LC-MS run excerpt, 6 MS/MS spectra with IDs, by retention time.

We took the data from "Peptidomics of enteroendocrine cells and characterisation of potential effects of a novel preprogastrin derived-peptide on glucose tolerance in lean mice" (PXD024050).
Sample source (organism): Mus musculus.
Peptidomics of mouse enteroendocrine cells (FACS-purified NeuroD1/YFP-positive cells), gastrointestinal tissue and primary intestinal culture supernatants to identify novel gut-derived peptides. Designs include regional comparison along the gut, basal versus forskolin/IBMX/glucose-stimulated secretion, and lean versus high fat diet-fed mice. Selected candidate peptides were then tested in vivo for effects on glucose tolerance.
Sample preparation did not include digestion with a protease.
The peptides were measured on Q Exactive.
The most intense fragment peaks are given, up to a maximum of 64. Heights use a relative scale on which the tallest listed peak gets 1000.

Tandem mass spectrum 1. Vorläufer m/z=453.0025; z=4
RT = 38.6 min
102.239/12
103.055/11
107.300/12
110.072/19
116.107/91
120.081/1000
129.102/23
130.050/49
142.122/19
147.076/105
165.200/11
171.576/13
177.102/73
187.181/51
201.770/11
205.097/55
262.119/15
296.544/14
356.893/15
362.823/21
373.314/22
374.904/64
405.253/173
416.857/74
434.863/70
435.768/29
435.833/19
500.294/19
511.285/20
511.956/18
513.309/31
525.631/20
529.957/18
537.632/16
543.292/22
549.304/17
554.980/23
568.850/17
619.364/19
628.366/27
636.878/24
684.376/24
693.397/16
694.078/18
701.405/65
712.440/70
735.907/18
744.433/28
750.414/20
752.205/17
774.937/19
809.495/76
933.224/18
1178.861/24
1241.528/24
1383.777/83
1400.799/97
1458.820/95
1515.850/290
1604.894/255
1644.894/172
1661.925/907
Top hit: FGGFTGARKSARKLANQ
Certainty: 0.90
What each peak is: 120.081 imm F | 1661.925 y16 | 1604.894 y15 | 1644.894 b16-H2O | 147.076 y1 | 1400.799 y13 | 1383.777 y13-NH3 | 177.102 a2 | 205.097 b2 | 130.050 y1-NH3 | 554.980 b16(3+) | 774.937 b15(2+) | 262.119 b3

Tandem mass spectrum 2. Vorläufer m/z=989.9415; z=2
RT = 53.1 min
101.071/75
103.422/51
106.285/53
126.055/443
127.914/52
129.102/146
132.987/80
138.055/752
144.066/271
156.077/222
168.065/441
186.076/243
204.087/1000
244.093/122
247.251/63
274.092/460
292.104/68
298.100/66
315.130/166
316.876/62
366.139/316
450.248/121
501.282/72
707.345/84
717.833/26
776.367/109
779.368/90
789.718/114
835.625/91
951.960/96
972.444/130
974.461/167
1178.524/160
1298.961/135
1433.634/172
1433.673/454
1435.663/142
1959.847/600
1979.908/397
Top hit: QDASSGPGTNEDLEQRQF
Certainty: 0.90
What each peak is: 1433.673 y12 | 315.130 b3 | 1178.524 y9 | 244.093 b2 | 450.248 y3 | 707.345 y5 | 101.071 a1 | 298.100 b3-NH3

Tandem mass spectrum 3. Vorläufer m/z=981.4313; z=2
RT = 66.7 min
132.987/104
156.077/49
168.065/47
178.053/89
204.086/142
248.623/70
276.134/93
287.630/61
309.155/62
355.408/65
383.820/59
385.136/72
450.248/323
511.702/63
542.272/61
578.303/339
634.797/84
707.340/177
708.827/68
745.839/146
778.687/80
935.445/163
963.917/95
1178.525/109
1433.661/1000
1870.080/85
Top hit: (pyro)-QDASSGPGTNEDLEQRQF
Certainty: 0.90
What each peak is: 1433.661 y12 | 578.303 y4 | 450.248 y3 | 707.340 y5 | 935.445 y7 | 745.839 y13(2+) | 1178.525 y9 | 276.134 y2-H2O | 385.136 b4 | 708.827 y12-NH3(2+)

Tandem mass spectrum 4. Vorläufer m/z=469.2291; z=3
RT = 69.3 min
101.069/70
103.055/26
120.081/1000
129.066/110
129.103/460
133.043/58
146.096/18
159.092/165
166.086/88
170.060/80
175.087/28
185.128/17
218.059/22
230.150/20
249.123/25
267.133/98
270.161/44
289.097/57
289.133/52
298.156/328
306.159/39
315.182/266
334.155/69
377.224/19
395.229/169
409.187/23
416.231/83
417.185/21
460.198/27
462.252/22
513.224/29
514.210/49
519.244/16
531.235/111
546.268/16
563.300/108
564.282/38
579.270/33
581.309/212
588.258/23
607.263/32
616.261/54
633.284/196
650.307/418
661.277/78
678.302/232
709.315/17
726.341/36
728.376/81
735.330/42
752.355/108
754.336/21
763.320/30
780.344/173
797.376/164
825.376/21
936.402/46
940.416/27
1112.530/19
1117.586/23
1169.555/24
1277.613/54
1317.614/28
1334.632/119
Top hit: AGC(cam)KNFFWKTF
Certainty: 0.99
What each peak is: 120.081 imm F | 650.307 a6 | 315.182 internal WK | 678.302 b6 | 581.309 y4 | 395.229 y3 | 159.092 imm W | 797.376 a7 | 1334.632 y10 | 531.235 b5 | 129.066 b2 | 563.300 y4-H2O | 267.133 y2 | 166.086 y1 | 416.231 internal WKT | 728.376 y5 | 661.277 b6-NH3 | 101.069 a2 | 334.155 internal FW | 133.043 imm C(cam) | 289.097 b3 | 1277.613 y9 | 289.133 internal C(cam)K | 514.210 b5-NH3 | 306.159 internal FW-CO | 564.282 y4-NH3 | 513.224 b5-H2O | 1317.614 y10-NH3 | 460.198 internal GC(cam)KN | 249.123 y2-H2O | 1117.586 y8 | 409.187 internal NFF | 462.252 internal FWK | 218.059 internal GC(cam) | 417.185 b4 | 825.376 b7 | 230.150 internal KT | 377.224 y3-H2O

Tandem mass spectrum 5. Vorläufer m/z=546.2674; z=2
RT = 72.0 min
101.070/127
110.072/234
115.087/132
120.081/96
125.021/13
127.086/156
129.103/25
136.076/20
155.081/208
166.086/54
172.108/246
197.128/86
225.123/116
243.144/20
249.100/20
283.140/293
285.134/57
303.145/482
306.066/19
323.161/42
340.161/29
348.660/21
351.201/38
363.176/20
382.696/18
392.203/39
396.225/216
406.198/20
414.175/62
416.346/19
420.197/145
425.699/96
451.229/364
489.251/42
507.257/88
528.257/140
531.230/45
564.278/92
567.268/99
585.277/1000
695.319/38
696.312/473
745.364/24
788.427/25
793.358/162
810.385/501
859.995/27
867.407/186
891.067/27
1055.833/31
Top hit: (pyro)-QLGPQGPQHF
Certainty: 0.95
What each peak is: 585.277 y5 | 810.385 y7 | 303.145 y2 | 696.312 y6-NH3 | 283.140 internal GPQ | 110.072 imm H | 396.225 internal LGPQ | 155.081 internal GP | 867.407 y8 | 793.358 y7-NH3 | 127.086 internal GP-CO | 420.197 internal GPQH | 528.257 y4 | 101.070 imm Q | 225.123 b2 | 120.081 imm F | 425.699 y8-NH3(2+) | 564.278 b6 | 507.257 b5 | 197.128 a2 | 414.175 y3-NH3 | 285.134 y2-H2O | 166.086 y1 | 489.251 b5-H2O | 340.161 internal GPQG | 348.660 y6-NH3(2+) | 363.176 internal PQH

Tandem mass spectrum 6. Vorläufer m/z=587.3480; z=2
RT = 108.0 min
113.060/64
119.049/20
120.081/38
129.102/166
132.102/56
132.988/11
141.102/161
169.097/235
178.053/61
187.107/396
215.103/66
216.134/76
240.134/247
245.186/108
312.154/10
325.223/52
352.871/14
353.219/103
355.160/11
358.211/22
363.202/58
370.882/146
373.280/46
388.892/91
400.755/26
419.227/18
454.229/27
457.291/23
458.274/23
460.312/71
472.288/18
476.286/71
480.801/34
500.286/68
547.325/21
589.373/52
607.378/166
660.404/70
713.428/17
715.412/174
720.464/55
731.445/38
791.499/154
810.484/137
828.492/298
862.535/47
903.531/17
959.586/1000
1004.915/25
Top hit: DVPAALFSKLL
Certainty: 0.99
What each peak is: 959.586 y9 | 187.107 a2 | 240.134 internal PAA | 169.097 internal PA | 607.378 y5 | 141.102 internal PA-CO | 791.499 y7 | 245.186 y2 | 353.219 internal PAAL | 216.134 internal SK | 460.312 y4 | 476.286 internal LFSK | 500.286 internal PAALF | 215.103 b2 | 363.202 internal FSK | 132.102 y1 | 720.464 y6 | 589.373 y5-H2O | 862.535 y8 | 373.280 y3 | 120.081 imm F | 454.229 b5 | 419.227 internal ALFS | 312.154 b3